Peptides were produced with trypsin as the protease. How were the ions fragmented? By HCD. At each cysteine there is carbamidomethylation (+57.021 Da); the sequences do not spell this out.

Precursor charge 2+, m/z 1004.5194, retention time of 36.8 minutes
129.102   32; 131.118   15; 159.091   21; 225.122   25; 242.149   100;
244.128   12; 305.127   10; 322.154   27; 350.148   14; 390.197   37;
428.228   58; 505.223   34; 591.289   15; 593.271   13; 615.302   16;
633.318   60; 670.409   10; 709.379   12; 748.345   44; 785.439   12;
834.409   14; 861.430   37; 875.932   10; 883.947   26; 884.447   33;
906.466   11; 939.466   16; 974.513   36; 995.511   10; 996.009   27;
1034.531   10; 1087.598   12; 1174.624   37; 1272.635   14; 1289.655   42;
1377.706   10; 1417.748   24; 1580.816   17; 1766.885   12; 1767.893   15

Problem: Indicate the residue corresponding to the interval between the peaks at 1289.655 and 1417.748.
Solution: The residue matching the gap of 128.093 is lysine (K), residue mass 128.095.

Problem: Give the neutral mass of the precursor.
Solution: 2007.024 Da, the result of (m/z minus 1.00728) times 2.

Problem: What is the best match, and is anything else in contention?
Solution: IQWYKDSLLLDKDNEK [99%]

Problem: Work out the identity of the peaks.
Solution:
* 390.197 = y(3)
* 505.223 = y(4)
* 633.318 = y(5)
* 748.345 = y(6)
* 861.430 = y(7)
* 974.513 = y(8)
* 1087.598 = y(9)
* 1174.624 = y(10)
* 1289.655 = y(11)
* 1417.748 = y(12)
* 709.379 = y(12)^2
* 1580.816 = y(13)
* 1766.885 = y(14)
* 883.947 = y(14)^2
* 242.149 = b(2)
* 428.228 = b(3)
* 591.289 = b(4)
* 834.409 = b(6)
* 1034.531 = b(8)
* 129.102 = y(1)-H2O
* 615.302 = y(5)-H2O
* 1272.635 = y(11)-NH3
* 939.466 = y(15)-NH3^2
* 225.122 = b(2)-NH3
* 995.511 = parent-H2O^2
* 996.009 = parent-NH3^2
* 244.128 = KD internal
* 322.154 = WY-CO internal
* 350.148 = WY internal
* 593.271 = WYKD internal
* 159.091 = imm(W)
* 884.447 = y(14)^2+i
* 1767.893 = y(14)+i